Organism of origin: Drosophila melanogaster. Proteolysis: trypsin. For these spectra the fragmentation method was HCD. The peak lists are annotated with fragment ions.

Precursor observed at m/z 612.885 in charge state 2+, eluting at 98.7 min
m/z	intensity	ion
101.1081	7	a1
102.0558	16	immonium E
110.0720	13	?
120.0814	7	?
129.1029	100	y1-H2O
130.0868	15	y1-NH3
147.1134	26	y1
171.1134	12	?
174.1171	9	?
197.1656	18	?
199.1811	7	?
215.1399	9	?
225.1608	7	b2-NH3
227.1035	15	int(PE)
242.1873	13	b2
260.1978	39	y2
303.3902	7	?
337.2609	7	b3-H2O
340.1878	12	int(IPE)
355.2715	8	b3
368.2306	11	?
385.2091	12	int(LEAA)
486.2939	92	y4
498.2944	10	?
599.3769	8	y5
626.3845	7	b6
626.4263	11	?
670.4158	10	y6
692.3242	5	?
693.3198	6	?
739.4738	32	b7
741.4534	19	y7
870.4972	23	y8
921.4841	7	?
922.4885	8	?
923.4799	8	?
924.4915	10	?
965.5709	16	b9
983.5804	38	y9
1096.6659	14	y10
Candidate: KLLEAAIPELK, 0.99
Modified residues: none | Theoretical neutral mass: 1223.7489 Da | Share of listed intensity explained: 77% | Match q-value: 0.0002 | Taxon: Drosophila melanogaster | Precursor neutral mass: 1223.755 Da | Residues the ladder does not order: P8-E9